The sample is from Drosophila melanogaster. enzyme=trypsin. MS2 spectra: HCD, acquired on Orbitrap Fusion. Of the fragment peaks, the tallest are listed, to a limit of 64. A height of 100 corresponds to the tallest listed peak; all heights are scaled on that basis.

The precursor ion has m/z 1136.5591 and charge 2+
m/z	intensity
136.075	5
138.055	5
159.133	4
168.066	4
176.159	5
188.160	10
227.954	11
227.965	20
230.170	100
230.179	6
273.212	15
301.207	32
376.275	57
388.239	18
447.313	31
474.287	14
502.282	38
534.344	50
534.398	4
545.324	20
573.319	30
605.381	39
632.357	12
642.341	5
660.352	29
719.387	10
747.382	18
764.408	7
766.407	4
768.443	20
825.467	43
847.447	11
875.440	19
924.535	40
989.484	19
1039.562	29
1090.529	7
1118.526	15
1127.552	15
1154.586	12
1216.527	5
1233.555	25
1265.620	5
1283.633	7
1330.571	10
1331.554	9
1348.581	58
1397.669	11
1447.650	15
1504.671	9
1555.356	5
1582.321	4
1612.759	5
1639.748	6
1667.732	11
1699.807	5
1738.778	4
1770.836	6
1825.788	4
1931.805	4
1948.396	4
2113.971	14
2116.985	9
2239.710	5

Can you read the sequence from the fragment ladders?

The precursor appears at m/z 1136.5591 with charge 2+; its neutral mass is 2271.104 Da.

y ions, from the C-terminus, starting at water plus a proton (19.018):
y1 376.275: +357.257 = K(+229.16)
y2 447.313: +71.038 = A
y3 534.344: +87.031 = S
y4 605.381: +71.037 = A
y5 768.443: +163.062 = Y
y6 825.467: +57.024 = G
y7 924.535: +99.068 = V
y8 1039.562: +115.027 = D
y9 1154.586: +115.024 = D
y10 1283.633: +129.047 = E
y11 1397.669: +114.036 = N
y13 1612.759: +215.090 = tentatively N + T, or Q + S, order unknown
y14 1699.807: +87.048 = S
y15 1770.836: +71.029 = A
The gap from the last y ion to the whole peptide (MH+) is 501.27, which corresponds to a gap of unknown composition

The b-ion series, read from the N-terminus, with a start of 1.007 (one proton):
b1 301.207: +300.200 = A with the terminal +229.16
b2 388.239: +87.032 = S
b3 502.282: +114.043 = N
b4 573.319: +71.037 = A
b5 660.352: +87.033 = S
b6 747.382: +87.030 = S
b7 875.440: +128.058 = Q
b8 989.484: +114.044 = N
b9 1118.526: +129.042 = E
b10 1233.555: +115.029 = D
b11 1348.581: +115.026 = D
b12 1447.650: +99.069 = V
b13 1504.671: +57.021 = G
b14 1667.732: +163.061 = Y
b15 1738.778: +71.046 = A
MH+ less water exceeds the last b ion by 515.32, corresponding to a gap of unknown composition

Answer: the peptide is [+229.1629]-ASNASSQNEDDVGYASAK[+229.1629], with calculated mass 2271.102 Da.

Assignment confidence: almost certain
Fragment matches: y1 at 376.275; y2 at 447.313; y3 at 534.344; y4 at 605.381; y5 at 768.443; y6 at 825.467; y7 at 924.535; y8 at 1039.562; y9 at 1154.586; y10 at 1283.633; y11 at 1397.669; y13 at 1612.759; y14 at 1699.807; y15 at 1770.836; b1 at 301.207; b2 at 388.239; b3 at 502.282; b4 at 573.319; b5 at 660.352; b6 at 747.382; b7 at 875.440; b8 at 989.484; b9 at 1118.526; b10 at 1233.555; b11 at 1348.581; b12 at 1447.650; b13 at 1504.671; b14 at 1667.732; b15 at 1738.778; b16 at 1825.788; y10-H2O at 1265.620; b5-H2O at 642.341; b10-NH3 at 1216.527; b11-H2O at 1330.571; b11-NH3 at 1331.554; a1 at 273.212; a3 at 474.287; a4 at 545.324; a5 at 632.357; a6 at 719.387; a7 at 847.447; a9 at 1090.529; a14 at 1639.748; prec-H2O++ at 1127.552; Imm-Y at 136.075; tag ion at 230.170